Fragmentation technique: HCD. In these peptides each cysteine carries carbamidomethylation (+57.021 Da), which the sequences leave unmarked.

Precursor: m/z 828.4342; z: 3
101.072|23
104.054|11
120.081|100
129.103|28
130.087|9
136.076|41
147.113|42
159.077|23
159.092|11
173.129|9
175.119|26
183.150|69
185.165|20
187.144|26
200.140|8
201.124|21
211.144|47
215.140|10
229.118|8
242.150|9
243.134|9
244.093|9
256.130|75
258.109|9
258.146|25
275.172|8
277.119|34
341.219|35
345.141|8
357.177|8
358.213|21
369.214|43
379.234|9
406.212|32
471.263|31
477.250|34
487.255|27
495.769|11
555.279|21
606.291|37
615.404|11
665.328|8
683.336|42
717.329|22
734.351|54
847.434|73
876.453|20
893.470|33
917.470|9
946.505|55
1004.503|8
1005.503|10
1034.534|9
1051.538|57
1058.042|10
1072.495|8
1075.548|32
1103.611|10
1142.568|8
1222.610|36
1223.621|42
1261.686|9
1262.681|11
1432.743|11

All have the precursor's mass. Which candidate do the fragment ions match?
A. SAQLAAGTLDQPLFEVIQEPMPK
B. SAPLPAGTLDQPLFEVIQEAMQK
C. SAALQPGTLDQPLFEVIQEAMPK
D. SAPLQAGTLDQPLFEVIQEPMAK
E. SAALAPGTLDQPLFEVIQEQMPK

Candidate B: SAPLPAGTLDQPLFEVIQEAMQK. Series b and y, matched ions: 3 for A, 17 for B, 3 for C, 5 for D and 2 for E.

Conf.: firm
Interpreted peaks: 101.072 (immonium Q), 104.054 (immonium M), 120.081 (immonium F), 129.103 (y1-H2O+), 130.087 (y1-NH3+), 147.113 (y1+), 159.077 (b2+), 183.150 (int(PL-CO)), 187.144 (int(TL-CO)), 201.124 (int(LD-CO)), 211.144 (int(PL)), 215.140 (int(TL)), 229.118 (int(LD)), 242.150 (int(IQ)), 244.093 (int(DQ)), 256.130 (b3+), 258.109 (int(QE)), 258.146 (y2-NH3+), 275.172 (y2+), 277.119 (int(FE)), 341.219 (a4+), 357.177 (int(LDQ)), 358.213 (int(PLF)), 369.214 (b4+), 379.234 (int(APLP)), 406.212 (y3+), 477.250 (y4+), 487.255 (int(PLFE)), 555.279 (int(PAGTLD)), 606.291 (y5+), 717.329 (y6-NH3+), 734.351 (y6+), 847.434 (y7+), 946.505 (y8+), 1051.538 (b11+), 1058.042 (y19++), 1075.548 (y9+), 1222.610 (y10+), 1223.621 (y10+ M+1), 1261.686 (b13+), 1262.681 (b13+ M+1), 1432.743 (y12+)